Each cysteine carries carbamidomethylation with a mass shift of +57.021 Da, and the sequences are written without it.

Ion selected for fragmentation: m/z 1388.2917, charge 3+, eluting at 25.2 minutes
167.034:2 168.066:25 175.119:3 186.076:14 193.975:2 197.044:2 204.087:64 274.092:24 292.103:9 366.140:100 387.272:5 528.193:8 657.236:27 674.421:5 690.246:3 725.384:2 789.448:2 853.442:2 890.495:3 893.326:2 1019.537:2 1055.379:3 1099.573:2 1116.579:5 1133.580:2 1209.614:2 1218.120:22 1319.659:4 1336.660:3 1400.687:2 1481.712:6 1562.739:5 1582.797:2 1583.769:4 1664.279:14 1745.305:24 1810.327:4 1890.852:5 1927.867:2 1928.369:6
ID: LDAPTNLQFVNETDSTVLVR plus an N-glycan near 1931 Da; its composition is open, highly likely, 90%
Observed mass: 4161.853 Da
Ions assigned: 168.066 ox HexNAc-2H2O | 175.119 y1 | 186.076 ox HexNAc-H2O | 204.087 ox HexNAc | 366.140 ox HexHexNAc | 387.272 y3 | 528.193 ox Hex2HexNAc | 674.421 y6 | 725.384 b7 | 789.448 y7 | 853.442 b8 | 890.495 y8 | 1019.537 y9 | 1099.573 b10 | 1116.579 Y0^2 | 1133.580 y10 | 1218.120 Y1^2 | 1319.659 Y2^2 | 1400.687 Y3^2 | 1481.712 Y4^2 | 1562.739 Y5^2

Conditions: Source species: Homo sapiens. Proteolysis was carried out with trypsin. The instrument was Orbitrap Fusion Lumos, and the fragmentation method was HCD.